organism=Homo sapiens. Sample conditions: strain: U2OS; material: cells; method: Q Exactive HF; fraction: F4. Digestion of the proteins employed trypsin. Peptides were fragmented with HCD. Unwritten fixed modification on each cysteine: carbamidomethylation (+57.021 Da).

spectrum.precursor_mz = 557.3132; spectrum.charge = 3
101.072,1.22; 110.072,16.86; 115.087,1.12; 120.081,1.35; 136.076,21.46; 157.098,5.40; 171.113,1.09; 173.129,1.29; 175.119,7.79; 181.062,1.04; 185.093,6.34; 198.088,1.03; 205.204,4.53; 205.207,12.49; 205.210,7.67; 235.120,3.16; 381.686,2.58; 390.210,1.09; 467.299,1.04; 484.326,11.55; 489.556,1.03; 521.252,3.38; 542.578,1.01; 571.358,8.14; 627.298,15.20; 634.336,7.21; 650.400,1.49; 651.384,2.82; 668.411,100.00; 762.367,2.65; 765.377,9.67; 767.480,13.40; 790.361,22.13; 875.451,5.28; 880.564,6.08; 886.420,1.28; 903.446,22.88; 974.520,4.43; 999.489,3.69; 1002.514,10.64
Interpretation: NRNQNYLVPSPVLR, 99%
Molecular formula: C73H120N24O21
Theoretical neutral mass: 1668.9060 Da
Precursor mass error: +7.0 ppm
Intensity explained: 77%
Bonds covered: 7 of 13
Protein: Zinc finger protein 639 (ZNF639, Q9UID6)
Protein positions: 79-92
Protein's organism: Homo sapiens
Neutral mass: 1668.918 Da
Ion assignments:
101.072,1.22 (immonium Q); 110.072,16.86 (none); 115.087,1.12 (none); 120.081,1.35 (none); 136.076,21.46 (immonium Y); 157.098,5.40 (int(PS-CO)); 171.113,1.09 (none); 173.129,1.29 (none); 175.119,7.79 (y1); 181.062,1.04 (none); 185.093,6.34 (int(PS)); 198.088,1.03 (none); 205.204,4.53 (none); 205.207,12.49 (none); 205.210,7.67 (none); 235.120,3.16 (none); 381.686,2.58 (none); 390.210,1.09 (none); 467.299,1.04 (y4-NH3); 484.326,11.55 (y4); 489.556,1.03 (none); 521.252,3.38 (none); 542.578,1.01 (none); 571.358,8.14 (y5); 627.298,15.20 (b5); 634.336,7.21 (none); 650.400,1.49 (y6-H2O); 651.384,2.82 (y6-NH3); 668.411,100.00 (y6); 762.367,2.65 (a6); 765.377,9.67 (none); 767.480,13.40 (y7); 790.361,22.13 (b6); 875.451,5.28 (a7); 880.564,6.08 (y8); 886.420,1.28 (b7-NH3); 903.446,22.88 (b7); 974.520,4.43 (a8); 999.489,3.69 (none); 1002.514,10.64 (b8)